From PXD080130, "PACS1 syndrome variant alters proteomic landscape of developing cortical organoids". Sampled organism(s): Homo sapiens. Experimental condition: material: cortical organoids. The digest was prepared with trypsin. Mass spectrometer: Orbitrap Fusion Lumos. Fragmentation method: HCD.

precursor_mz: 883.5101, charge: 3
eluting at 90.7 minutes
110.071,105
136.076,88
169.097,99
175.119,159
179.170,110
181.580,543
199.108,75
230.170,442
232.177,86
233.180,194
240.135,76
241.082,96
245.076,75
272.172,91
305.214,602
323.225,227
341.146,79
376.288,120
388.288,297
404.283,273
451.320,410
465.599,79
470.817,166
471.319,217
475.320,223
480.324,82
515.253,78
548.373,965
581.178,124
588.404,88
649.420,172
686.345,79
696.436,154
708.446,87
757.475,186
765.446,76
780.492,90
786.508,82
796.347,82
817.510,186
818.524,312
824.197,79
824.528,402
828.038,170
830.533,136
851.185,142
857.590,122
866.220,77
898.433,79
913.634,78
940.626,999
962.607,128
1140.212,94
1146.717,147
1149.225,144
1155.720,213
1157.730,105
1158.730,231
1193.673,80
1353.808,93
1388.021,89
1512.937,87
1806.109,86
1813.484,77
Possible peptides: {"(+304.21)-VAIIRT(+79.97)PPK(+304.21)S(+79.97)PATPK(+304.21)": "almost certain, 99%"}
PTMs: a TMTpro tag on the N-terminus, phosphorylation on T6, a TMTpro tag on K9, phosphorylation on S10 and a TMTpro tag on K15
Calculated mass: 2647.5049 Da
Mass error: +1.3 ppm
Matched intensity: 39%
Bonds covered: 8 of 14
Neutral mass: 2647.508 Da
Assigned peaks: 305.214 whole tag, 376.288 a1+, 404.283 b1+, 451.320 y1+, 470.817 b6-H3PO4++, 475.320 b2+, 548.373 y2+, 588.404 b3+, 649.420 y3+, 708.446 y8-H3PO4++, 817.510 y5+, 857.590 b5+, 940.626 b6-H3PO4+, 1512.937 y9-H3PO4+